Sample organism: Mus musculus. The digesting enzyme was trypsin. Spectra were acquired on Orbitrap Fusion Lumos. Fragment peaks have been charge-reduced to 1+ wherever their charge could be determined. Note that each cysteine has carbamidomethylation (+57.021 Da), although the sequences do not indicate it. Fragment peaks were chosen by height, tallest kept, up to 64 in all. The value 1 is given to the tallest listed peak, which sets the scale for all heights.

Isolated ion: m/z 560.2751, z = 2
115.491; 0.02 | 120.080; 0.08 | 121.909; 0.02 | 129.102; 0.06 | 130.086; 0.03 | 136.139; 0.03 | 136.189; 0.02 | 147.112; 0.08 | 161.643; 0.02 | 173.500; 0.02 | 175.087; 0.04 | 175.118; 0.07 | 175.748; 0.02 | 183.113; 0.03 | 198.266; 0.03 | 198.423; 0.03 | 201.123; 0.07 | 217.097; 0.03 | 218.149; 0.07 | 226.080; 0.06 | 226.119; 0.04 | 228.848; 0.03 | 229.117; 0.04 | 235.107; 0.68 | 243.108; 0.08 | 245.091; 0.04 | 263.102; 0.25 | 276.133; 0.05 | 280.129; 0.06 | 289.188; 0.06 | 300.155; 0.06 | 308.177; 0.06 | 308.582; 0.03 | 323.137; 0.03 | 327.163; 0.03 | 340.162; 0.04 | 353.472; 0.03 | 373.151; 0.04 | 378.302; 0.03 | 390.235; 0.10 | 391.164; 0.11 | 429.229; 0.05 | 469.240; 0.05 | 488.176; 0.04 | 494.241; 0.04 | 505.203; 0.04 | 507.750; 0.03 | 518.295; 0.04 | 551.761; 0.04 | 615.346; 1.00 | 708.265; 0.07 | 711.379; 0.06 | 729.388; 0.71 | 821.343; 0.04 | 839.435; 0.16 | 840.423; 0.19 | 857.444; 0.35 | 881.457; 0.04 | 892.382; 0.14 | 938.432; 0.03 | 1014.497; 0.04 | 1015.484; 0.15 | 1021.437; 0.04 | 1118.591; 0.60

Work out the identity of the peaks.
120.080 imm. F | 129.102 y1-H2O | 130.086 y1-NH3 | 147.112 y1 | 201.123 y2-NH3 | 218.149 y2 | 226.119 internal PQ | 235.107 a2 | 243.108 internal QN | 245.091 b2-H2O | 263.102 b2 | 276.133 internal FQ | 289.188 y3 | 308.177 y6^2 | 327.163 internal PQT | 340.162 internal QNP | 373.151 b3-H2O | 390.235 y4 | 391.164 b3 | 429.229 y8^2 | 469.240 internal PQTAA | 488.176 b4-NH3 | 494.241 y9-NH3^2 | 505.203 b4 | 518.295 y5 | 551.761 prec-NH3^2 | 615.346 y6 | 711.379 y7-H2O | 729.388 y7 | 839.435 y8-H2O | 840.423 y8-NH3 | 857.444 y8

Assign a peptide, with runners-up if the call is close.
DFQNPQTAAK
Confidence: 99%